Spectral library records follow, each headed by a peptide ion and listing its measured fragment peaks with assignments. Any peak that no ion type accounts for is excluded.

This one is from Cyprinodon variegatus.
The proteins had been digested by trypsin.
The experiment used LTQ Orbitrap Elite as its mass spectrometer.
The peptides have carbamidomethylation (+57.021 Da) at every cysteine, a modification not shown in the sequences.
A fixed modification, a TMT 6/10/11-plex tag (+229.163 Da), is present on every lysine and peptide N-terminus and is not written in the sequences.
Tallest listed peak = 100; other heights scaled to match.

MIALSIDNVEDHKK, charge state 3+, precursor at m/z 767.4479
{110.071, 9} <immonium H>
{230.170, 100} <cleaved tag>
{272.161, 4} <int. ALS>
{316.151, 3} <int. SID>
{333.216, 21} <a1>
{361.211, 51} <b1>
{376.276, 22} <y1>
{446.300, 11} <a2>
{474.294, 32} <b2>
{493.312, 4} <y4²⁺>
{517.337, 6} <a3>
{545.332, 46} <b3>
{658.415, 31} <b4>
{727.438, 8} <b5-H2O>
{733.532, 12} <y2>
{745.448, 28} <b5>
{821.958, 4} <y10²⁺>
{858.528, 6} <b6>
{870.593, 59} <y3>
{973.558, 26} <b7>
{985.610, 6} <y4>
{1087.597, 10} <b8>
{1114.647, 10} <y5>
{1327.774, 19} <y7>
{1430.728, 7} <b11>
{1442.785, 4} <y8>
{1755.995, 6} <y11>
{1827.036, 5} <y12>
{2300.333, 26} <parent>
Match confidence: high, 99%

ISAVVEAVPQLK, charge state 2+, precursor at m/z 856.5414
{230.170, 100} <cleaved tag>
{258.146, 10} <int. SAV>
{315.260, 33} <a1>
{343.254, 33} <b1>
{376.277, 21} <y1>
{430.285, 28} <b2>
{473.329, 11} <a3>
{489.361, 16} <y2>
{501.323, 33} <b3>
{572.396, 7} <a4>
{600.393, 46} <b4>
{681.452, 16} <b5-H2O>
{699.458, 21} <b5>
{714.471, 88} <y4>
{800.508, 9} <a6>
{828.501, 51} <b6>
{899.538, 45} <b7>
{998.608, 22} <b8>
Match confidence: high, 99%

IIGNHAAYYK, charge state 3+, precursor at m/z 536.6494
{110.071, 100} <immonium H>
{136.076, 12} <immonium Y>
{230.170, 45} <cleaved tag>
{315.259, 11} <a1>
{343.254, 16} <b1>
{374.221, 17} <b5-NH3²⁺>
{376.277, 19} <y1>
{418.253, 4} <b6²⁺>
{456.339, 6} <b2>
{513.360, 29} <b3>
{539.340, 14} <y2>
{599.408, 23} <a4>
{627.402, 94} <b4>
{702.403, 13} <y3>
{764.461, 23} <b5>
{773.440, 20} <y4>
{844.477, 6} <y5>
Match confidence: high, 99%